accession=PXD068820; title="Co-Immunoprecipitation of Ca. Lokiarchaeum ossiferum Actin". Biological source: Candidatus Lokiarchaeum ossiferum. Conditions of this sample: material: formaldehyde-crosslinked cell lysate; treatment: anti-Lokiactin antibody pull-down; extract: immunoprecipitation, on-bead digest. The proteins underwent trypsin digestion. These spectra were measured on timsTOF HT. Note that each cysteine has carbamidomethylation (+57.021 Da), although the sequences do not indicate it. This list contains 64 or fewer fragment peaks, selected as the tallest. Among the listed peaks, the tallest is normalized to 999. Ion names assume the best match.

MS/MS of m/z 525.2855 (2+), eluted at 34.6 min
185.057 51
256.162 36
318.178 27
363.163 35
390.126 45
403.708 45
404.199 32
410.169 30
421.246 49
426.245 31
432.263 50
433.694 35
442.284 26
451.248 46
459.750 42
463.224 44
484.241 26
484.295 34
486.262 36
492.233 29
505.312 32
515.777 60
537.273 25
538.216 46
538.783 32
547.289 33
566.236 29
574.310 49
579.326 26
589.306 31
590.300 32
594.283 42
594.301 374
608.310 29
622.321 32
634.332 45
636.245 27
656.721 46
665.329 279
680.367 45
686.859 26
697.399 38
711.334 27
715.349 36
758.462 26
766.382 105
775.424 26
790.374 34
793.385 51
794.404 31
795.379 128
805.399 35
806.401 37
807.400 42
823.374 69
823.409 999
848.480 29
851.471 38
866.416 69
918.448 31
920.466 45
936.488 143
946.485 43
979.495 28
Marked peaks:
* 537.273 = y4
* 594.301 = y5 +G
* 665.329 = y6 +A
* 766.382 = y7 +T
* 823.409 = y8 +G
* 936.488 = y9 +L
* 805.399 = y8-H2O
* 459.750 = y9-H2O 2+
* 363.163 = FNT internal
Putative IDs: {"LLGTAGFNTR": "99%"}
Theoretical neutral mass: 1048.5665 Da; Error: -9.6 ppm; Explained intensity: 49%; Cleavages seen: 6 of 9; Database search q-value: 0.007; Protein: NAD-dependent malic enzyme (NEF87_004180, A0ABY6HWL1); Species: Candidatus Lokiarchaeum; Observed mass: 1048.556 Da; Stretches of unproven order: F7-R10